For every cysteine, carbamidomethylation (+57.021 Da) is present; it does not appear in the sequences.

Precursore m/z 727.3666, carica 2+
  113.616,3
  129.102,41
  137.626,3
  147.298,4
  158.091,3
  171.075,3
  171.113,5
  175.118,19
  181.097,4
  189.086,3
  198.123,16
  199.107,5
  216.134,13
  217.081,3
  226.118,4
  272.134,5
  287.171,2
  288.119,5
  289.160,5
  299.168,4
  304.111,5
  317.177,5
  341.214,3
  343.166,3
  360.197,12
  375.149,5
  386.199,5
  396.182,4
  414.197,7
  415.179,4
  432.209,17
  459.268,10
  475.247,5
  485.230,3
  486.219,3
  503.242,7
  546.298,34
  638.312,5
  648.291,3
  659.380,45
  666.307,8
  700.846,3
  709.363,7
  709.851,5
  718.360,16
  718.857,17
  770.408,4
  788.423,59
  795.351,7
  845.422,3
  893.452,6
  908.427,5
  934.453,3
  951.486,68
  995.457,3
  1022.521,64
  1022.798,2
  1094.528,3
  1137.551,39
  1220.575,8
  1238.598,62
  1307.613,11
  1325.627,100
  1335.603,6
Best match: KSTDAYELSVANR (confidence 99%)
Chemical formula: C61H100N18O23 | Calculated monoisotopic mass: 1452.7209 Da | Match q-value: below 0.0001 | Measured neutral mass: 1452.719 Da | Order taken from the database: none
Fragment ions:
  113.616,3 ?
  129.102,41 ?
  137.626,3 ?
  147.298,4 ?
  158.091,3 y1-NH3
  171.075,3 int ST-H2O
  171.113,5 int VA
  175.118,19 y1
  181.097,4 ?
  189.086,3 int ST
  198.123,16 b2-H2O
  199.107,5 b2-NH3
  216.134,13 b2
  217.081,3 int TD
  226.118,4 ?
  272.134,5 y2-NH3
  287.171,2 ?
  288.119,5 int TDA
  289.160,5 y2
  299.168,4 b3-H2O
  304.111,5 int STD
  317.177,5 b3
  341.214,3 ?
  343.166,3 y3-NH3
  360.197,12 y3
  375.149,5 int STDA
  386.199,5 y7-NH3++
  396.182,4 ?
  414.197,7 b4-H2O
  415.179,4 b4-NH3
  432.209,17 b4
  459.268,10 y4
  475.247,5 a5
  485.230,3 b5-H2O
  486.219,3 b5-NH3
  503.242,7 b5
  546.298,34 y5
  638.312,5 a6
  648.291,3 b6-H2O
  659.380,45 y6
  666.307,8 b6
  700.846,3 ?
  709.363,7 ?
  709.851,5 ?
  718.360,16 parent-H2O++
  718.857,17 parent-NH3++
  770.408,4 y7-H2O
  788.423,59 y7
  795.351,7 b7
  845.422,3 ?
  893.452,6 ?
  908.427,5 b8
  934.453,3 y8-NH3
  951.486,68 y8
  995.457,3 b9
  1022.521,64 y9
  1022.798,2 ?
  1094.528,3 b10
  1137.551,39 y10
  1220.575,8 y11-H2O
  1238.598,62 y11
  1307.613,11 y12-H2O
  1325.627,100 y12
  1335.603,6 ?

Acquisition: The sample was sourced from Bos taurus. Conditions of this sample: strain: Holstein; material: rumen epithelium. The protease here was trypsin. For these measurements the instrument was Q Exactive HF and fragmentation was done by HCD.